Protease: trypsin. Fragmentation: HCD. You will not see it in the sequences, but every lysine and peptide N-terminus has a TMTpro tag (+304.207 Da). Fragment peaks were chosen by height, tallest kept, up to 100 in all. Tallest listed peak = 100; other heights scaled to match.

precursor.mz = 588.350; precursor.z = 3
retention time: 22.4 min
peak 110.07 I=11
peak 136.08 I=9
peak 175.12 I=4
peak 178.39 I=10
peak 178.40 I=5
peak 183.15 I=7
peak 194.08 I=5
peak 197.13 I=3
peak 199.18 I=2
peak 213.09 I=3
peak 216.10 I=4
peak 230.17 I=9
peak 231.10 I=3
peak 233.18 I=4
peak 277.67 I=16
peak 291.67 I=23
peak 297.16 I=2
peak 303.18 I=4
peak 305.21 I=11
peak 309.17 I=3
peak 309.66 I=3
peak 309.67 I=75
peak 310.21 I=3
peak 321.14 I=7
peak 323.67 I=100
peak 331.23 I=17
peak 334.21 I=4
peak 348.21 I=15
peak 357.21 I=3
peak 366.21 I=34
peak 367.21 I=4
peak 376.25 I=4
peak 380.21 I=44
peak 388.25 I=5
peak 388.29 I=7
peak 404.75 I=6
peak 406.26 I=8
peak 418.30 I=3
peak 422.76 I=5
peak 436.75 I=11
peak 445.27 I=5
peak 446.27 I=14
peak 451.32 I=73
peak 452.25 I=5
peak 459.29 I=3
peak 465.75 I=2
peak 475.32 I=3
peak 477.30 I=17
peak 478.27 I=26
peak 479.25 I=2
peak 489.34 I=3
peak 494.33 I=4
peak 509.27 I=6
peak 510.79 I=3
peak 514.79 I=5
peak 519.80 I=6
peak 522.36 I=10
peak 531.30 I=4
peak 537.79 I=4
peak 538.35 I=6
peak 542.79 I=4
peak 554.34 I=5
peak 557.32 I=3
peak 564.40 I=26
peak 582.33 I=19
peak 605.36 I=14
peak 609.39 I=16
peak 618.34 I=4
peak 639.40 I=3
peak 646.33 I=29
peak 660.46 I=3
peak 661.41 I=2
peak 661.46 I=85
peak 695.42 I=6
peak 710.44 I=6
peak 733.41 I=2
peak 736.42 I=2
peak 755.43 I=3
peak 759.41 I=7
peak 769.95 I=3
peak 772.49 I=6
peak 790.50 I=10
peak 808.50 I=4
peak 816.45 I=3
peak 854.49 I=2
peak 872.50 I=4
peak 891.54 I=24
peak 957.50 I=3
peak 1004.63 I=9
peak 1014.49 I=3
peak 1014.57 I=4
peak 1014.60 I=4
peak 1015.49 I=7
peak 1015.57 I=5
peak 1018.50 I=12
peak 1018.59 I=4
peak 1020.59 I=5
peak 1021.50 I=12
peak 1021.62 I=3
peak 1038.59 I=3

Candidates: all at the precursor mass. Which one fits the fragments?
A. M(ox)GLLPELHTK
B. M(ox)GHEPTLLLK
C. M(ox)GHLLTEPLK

C, that is, M(ox)GHLLTEPLK. The b and y ions that match come to 3 for A, 6 for B and 15 for C.

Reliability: 99%
Interpreted peaks:
323.67: b3++
661.46: y3
451.32: y1
380.21: b4++
646.33: b3
564.40: y2
478.27: b6-H2O++
891.54: y5
582.33: b3-CH4SO
331.23: y3++
436.75: b5++
305.21: tag ion
110.07: immonium H
790.50: y4
1004.63: y6
759.41: b4
509.27: b2
772.49: y4-H2O
695.42: b4-CH4SO
452.25: b1
445.27: b2-CH4SO
808.50: b5-CH4SO
542.79: b7-H2O++
618.34: a3
872.50: b5
1038.59: b7-CH4SO
231.10: internal TE
213.09: internal TE-H2O
854.49: b5-H2O